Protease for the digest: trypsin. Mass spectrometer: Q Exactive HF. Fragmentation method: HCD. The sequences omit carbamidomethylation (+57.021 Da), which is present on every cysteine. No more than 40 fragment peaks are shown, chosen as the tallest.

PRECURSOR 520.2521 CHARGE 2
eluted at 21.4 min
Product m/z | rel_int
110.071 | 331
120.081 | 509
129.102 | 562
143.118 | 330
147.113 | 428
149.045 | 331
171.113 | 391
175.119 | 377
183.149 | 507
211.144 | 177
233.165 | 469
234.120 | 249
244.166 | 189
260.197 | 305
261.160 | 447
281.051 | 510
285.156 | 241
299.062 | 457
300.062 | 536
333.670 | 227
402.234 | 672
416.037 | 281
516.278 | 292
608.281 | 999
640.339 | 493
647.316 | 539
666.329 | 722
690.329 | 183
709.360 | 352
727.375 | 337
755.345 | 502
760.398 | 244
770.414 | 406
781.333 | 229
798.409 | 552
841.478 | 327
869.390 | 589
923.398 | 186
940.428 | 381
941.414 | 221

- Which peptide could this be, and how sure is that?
  VANFSGMTGR (confident, 99%)

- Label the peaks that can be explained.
  120.081 imm(F), 143.118 a2, 171.113 b2, 175.119 y1, 285.156 b3, 608.281 y6, 755.345 y7, 869.390 y8, 923.398 y9-NH3, 940.428 y9

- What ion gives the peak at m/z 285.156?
  The peak at m/z 285.156 is the ion b3, which here means the first 3 residues (VAN), charge 1+.

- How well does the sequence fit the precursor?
  Using the theoretical m/z of 520.2531, one obtains an error of -1.9 ppm.

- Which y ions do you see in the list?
  y1, y6, y7, y8 and y9.

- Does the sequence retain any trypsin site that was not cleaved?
  No site was missed.